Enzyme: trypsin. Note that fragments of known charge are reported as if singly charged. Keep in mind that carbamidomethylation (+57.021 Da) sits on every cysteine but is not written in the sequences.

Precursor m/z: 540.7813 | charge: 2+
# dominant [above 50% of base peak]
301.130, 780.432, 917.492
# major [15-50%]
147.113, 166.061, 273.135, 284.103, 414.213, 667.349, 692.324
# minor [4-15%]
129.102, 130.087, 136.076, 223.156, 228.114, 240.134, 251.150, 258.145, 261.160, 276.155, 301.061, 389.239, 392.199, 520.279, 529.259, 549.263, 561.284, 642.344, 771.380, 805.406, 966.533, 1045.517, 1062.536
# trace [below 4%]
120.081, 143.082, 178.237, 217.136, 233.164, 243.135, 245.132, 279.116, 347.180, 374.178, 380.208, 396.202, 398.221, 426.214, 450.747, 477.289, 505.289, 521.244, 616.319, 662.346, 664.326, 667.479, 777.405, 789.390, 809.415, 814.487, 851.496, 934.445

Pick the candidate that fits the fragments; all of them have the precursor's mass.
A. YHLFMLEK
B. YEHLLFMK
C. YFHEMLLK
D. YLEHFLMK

A - YHLFMLEK. Count the b and y ions that match: 13 for A, 3 for B, 3 for C and 3 for D.

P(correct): 0.99
Fragment annotation:
917.492,y(7)
780.432,y(6)
301.130,b(2)
667.349,y(5)
414.213,b(3)
273.135,a(2)
147.113,y(1)
692.324,b(5)
258.145,y(2)-18
392.199,int LFM
389.239,y(3)
276.155,y(2)
805.406,b(6)
129.102,y(1)-18
130.087,y(1)-17
136.076,immonium Y
261.160,int LF
251.150,int HL
520.279,y(4)
561.284,b(4)
529.259,int HLFM
223.156,int HL-28
279.116,int FM
243.135,int LE
398.221,int HLF
934.445,b(7)
664.326,a(5)
521.244,int FMLE
396.202,b(3)-18
245.132,int ML
233.164,int LF-28
120.081,immonium F
217.136,int ML-28